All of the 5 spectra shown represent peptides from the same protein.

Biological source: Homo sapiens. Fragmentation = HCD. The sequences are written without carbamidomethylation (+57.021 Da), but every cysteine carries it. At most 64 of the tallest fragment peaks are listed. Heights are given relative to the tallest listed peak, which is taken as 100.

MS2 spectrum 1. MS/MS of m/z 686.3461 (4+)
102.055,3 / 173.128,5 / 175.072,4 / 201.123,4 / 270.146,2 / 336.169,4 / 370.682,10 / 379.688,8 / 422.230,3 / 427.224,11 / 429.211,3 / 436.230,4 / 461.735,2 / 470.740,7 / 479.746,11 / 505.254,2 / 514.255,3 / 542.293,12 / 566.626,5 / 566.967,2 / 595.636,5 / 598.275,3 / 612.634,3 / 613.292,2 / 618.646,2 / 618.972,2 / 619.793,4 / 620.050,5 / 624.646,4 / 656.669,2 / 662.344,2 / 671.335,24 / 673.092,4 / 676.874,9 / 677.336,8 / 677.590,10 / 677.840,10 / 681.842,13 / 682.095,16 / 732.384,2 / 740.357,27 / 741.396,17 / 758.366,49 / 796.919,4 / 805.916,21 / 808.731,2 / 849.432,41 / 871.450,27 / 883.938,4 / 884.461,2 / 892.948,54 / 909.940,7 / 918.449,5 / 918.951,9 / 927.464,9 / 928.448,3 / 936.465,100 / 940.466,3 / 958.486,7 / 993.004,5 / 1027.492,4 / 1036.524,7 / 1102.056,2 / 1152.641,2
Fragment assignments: 676.874: y11^2+; 741.396: y12^2+ +E; 805.916: y13^2+ +E; 849.432: y14^2+ +S; 566.626: y14^3+; 892.948: y15^2+ +S; 595.636: y15^3+; 936.465: y16^2+ +S; 624.646: y16^3+; 993.004: y17^2+ +L; 662.344: y17^3+; 1036.524: y18^2+ +S; 429.211: b3 +[Acetyl]-RET; 542.293: b4 +I; 671.335: b5 +E; 336.169: b5^2+; 758.366: b6 +S; 379.688: b6^2+; 871.450: b7 +L; 436.230: b7^2+; 958.486: b8 +S; 479.746: b8^2+; 732.384: y12-18^2+; 796.919: y13-18^2+; 883.938: y15-18^2+; 927.464: y16-18^2+; 740.357: b6-18; 370.682: b6-18^2+; 427.224: b7-18^2+; 940.466: b8-18; 470.740: b8-18^2+; 514.255: b9-18^2+; 681.842: parent-18^4+; 682.095: parent-17^4+; 173.128: int. SL-28; 175.072: int. SS; 201.123: int. SL; 102.055: Imm-E
Suggested sequence: [Acetyl]-RETIESLSSSEESITEYKQKVEK (99%)

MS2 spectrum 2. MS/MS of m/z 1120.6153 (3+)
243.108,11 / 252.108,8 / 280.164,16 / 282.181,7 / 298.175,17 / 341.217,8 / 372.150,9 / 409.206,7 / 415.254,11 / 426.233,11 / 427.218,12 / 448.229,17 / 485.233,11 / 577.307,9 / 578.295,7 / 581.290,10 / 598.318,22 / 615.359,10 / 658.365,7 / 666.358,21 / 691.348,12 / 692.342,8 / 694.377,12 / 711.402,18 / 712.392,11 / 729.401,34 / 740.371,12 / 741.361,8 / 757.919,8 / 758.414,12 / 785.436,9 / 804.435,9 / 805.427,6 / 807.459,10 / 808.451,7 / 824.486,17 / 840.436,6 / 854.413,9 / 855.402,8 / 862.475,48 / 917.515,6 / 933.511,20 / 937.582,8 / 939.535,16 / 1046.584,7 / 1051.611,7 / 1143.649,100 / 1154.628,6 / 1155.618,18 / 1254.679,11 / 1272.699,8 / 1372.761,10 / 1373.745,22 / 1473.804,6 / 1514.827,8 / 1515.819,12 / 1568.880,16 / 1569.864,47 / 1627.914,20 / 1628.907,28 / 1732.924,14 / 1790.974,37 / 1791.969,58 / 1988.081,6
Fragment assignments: 415.254: y4; 666.358: y6 +HN; 862.475: y8 +PV; 933.511: y9 +A; 1143.649: y11 +PL; 1272.699: y12 +Q[Deamidated]; 1373.745: y13 +T; 1569.864: y15 +PV; 785.436: y15^2+; 1732.924: y16 +Y; 341.217: b3 +LLN; 598.318: b5 +QE; 711.402: b6 +L; 824.486: b7 +L; 1051.611: b9 +LN; 1514.827: b13; 757.919: b13^2+; 1627.914: b14 +I; 1790.974: b15 +Y; 1254.679: y12-18; 1372.761: y25-18^2+; 581.290: b5-17; 694.377: b6-17; 807.459: b7-17; 243.108: int. NQ; 252.108: int. HN; 280.164: int. PVT-18; 282.181: int. PLA; 298.175: int. PVT; 372.150: int. NQE; 426.233: int. LNPT; 427.218: int. PVTQ[Deamidated]; 448.229: int. PVHN; 485.233: int. LNQE; 577.307: int. PTHQI; 615.359: int. PLAPVH; 658.365: int. PVHNPI; 740.371: int. PTHQIY; 758.414: b13^2+ isotope; 1515.819: b13 isotope; 1628.907: b14 isotope; 1791.969: b15 isotope
Suggested sequence: LLNQELLLNPTHQIYPVTQ[Deamidated]PLAPVHNPISV (99%)

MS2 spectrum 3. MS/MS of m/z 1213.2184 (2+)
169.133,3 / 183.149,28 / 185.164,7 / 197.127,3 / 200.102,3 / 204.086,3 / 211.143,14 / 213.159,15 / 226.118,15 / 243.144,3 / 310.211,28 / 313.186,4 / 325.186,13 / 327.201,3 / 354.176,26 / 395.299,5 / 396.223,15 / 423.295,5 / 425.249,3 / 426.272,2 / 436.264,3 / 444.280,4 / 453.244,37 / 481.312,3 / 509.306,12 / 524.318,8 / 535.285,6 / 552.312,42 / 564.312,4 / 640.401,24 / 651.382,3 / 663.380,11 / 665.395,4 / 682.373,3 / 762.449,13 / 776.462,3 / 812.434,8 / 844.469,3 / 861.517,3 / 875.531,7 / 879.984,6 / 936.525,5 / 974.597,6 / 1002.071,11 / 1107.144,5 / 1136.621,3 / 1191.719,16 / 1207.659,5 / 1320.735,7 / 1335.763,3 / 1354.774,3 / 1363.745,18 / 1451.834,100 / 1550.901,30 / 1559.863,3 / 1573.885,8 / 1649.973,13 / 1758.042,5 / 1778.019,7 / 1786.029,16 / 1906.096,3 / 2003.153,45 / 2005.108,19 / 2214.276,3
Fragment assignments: 444.280: y4; 640.401: y6 +PV; 1191.719: y11; 1354.774: y12 +Y; 1451.834: y13 +P; 1550.901: y14 +V; 1649.973: y15 +V; 1778.019: y16 +Q; 1906.096: y17 +Q; 2003.153: y18 +P; 1002.071: y18^2+; 1107.144: y20^2+ +PI; 213.159: b2 +VL; 310.211: b3 +P; 423.295: b4 +I; 776.462: b7 +PQQ; 875.531: b8 +V; 974.597: b9 +V; 1786.029: b16; 426.272: y4-18; 185.164: a2; 395.299: a4; 1758.042: a16; 169.133: int. VP-28; 183.149: int. LP-28; 197.127: int. VP; 200.102: int. QA; 211.143: int. LP; 226.118: int. PQ; 313.186: int. QAL; 325.186: int. PVQ; 327.201: int. QVV; 354.176: int. PQQ; 396.223: int. PVQA; 453.244: int. PQQV; 509.306: int. PVQAL; 552.312: int. PQQVV; 564.312: int. PIPQQ; 663.380: int. PIPQQV
Suggested sequence: VLPIPQQVVPYPQRAVPVQALL (99%)

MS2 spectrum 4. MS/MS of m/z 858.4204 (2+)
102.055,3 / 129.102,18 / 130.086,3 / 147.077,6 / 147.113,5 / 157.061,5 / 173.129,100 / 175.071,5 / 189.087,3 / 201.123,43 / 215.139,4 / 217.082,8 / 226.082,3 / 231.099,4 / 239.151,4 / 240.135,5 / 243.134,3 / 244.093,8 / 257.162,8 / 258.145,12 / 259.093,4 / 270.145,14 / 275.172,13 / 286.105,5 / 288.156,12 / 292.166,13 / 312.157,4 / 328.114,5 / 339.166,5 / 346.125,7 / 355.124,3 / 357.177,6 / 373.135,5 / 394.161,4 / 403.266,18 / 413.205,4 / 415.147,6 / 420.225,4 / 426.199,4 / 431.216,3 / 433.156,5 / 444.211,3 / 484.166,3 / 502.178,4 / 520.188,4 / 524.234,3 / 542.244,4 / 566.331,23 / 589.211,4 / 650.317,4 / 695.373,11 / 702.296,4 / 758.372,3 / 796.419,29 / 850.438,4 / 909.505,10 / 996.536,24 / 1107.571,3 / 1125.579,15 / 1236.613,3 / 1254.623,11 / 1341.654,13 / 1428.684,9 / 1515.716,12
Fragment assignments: 147.113: y1 +K; 275.172: y2 +Q; 403.266: y3 +K; 566.331: y4 +Y; 695.373: y5 +E; 796.419: y6 +T; 909.505: y7 +I; 996.536: y8 +S; 1125.579: y9 +E; 1254.623: y10 +E; 1341.654: y11 +S; 1428.684: y12 +S; 1515.716: y13 +S; 201.123: b2 +SL; 288.156: b3 +S; 129.102: y1-18; 130.086: y1-17; 257.162: y2-18; 258.145: y2-17; 1107.571: y9-18; 1236.613: y10-18; 270.145: b3-18; 357.177: b4-18; 444.211: b5-18; 702.296: b7-18; 173.129: a2; 147.077: int. SS-28; 157.061: int. SS-18; 175.071: int. SS; 189.087: int. SE-28; 215.139: int. IT; 217.082: int. SE; 231.099: int. TE; 259.093: int. EE; 292.166: int. YK; 328.114: int. SEE-18; 346.125: int. SEE; 394.161: int. TEY; 420.225: int. YKQ; 431.216: int. ESIT; 433.156: int. SSEE; 102.055: Imm-E
Suggested sequence: SLSSSEESITEYKQK (99%)

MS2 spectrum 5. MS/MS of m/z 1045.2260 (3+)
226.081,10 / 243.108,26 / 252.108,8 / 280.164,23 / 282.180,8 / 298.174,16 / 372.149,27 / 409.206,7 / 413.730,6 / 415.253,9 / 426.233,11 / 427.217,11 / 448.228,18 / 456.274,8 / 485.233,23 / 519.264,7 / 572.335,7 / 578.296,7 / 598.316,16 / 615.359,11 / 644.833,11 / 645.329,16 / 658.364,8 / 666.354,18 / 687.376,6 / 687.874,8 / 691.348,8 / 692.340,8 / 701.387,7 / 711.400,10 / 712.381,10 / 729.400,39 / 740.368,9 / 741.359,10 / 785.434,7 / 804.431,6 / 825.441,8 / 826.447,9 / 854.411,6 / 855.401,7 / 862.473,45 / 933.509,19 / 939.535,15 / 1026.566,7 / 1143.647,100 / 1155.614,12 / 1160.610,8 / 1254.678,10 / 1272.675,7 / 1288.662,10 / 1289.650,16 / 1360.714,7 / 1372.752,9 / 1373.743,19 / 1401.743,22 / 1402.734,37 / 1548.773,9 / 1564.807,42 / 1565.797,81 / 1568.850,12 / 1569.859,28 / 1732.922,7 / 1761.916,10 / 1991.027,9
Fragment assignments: 415.253: y4; 666.354: y6 +HN; 862.473: y8 +PV; 933.509: y9 +A; 1143.647: y11 +PL; 572.335: y11^2+; 1272.675: y12 +Q[Deamidated]; 1373.743: y13 +T; 687.376: y13^2+; 1569.859: y15 +PV; 785.434: y15^2+; 1732.922: y16 +Y; 243.108: b2 +NQ; 372.149: b3 +E; 485.233: b4 +L; 598.316: b5 +L; 711.400: b6 +L; 825.441: b7 +N; 1160.610: b10 +PTH; 1288.662: b11 +Q; 644.833: b11^2+; 1401.743: b12 +I; 1564.807: b13 +Y; 1991.027: b17; 1254.678: y12-18; 1372.752: y25-18^2+; 226.081: b2-17; 252.108: int. HN; 280.164: int. PVT-18; 282.180: int. PLA; 298.174: int. PVT; 426.233: int. LNPT; 427.217: int. PVTQ[Deamidated]; 448.228: int. PVHN; 615.359: int. PLAPVH; 658.364: int. PVHNPI; 740.368: int. PTHQIY; 645.329: b11^2+ isotope; 687.874: y13^2+ isotope
Suggested sequence: NQELLLNPTHQIYPVTQ[Deamidated]PLAPVHNPISV (99%)

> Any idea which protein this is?
Beta-casein (CSN2, P05814).

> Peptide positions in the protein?
RETIESLSSSEESITEYKQKVEK (16-38), SLSSSEESITEYKQK (21-35), VLPIPQQVVPYPQRAVPVQALL (176-197), LLNQELLLNPTHQIYPVTQPLAPVHNPISV (197-226), NQELLLNPTHQIYPVTQPLAPVHNPISV (199-226).

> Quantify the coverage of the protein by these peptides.
Out of 226 residues, 74; that is 33%.